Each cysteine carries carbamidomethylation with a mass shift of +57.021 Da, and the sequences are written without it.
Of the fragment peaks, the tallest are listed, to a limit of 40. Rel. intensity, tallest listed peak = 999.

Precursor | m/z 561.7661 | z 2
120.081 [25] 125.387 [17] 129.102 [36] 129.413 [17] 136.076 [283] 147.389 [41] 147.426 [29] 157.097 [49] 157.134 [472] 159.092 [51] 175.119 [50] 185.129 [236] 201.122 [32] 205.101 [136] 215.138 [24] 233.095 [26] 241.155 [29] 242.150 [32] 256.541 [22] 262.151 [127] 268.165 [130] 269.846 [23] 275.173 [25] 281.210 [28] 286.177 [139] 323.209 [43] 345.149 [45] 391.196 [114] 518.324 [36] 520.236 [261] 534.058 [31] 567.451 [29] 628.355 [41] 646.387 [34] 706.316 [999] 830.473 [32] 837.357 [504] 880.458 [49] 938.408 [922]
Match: ALTMWEESR
Confidence: high
Mass error: +0.1 ppm
Matched intensity: 81%
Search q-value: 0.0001
Taxon: Trichoplusia ni
Measured neutral mass: 1121.518 Da
Peak annotations:
y1 175.119
y2 262.151
y3 391.196
y4 520.236
y5 706.316
y6 837.357
y7 938.408
b2 185.129
b3 286.177
y5-NH3^2 345.149
b3-H2O 268.165
a2 157.134
int. TM-CO 205.101
int. LT 215.138
int. TM 233.095
W immonium 159.092

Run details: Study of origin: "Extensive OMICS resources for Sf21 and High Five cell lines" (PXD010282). The study's record names Spodoptera frugiperda and Trichoplusia ni. Protease for the digest: trypsin. Note that fragments of known charge are reported as if singly charged.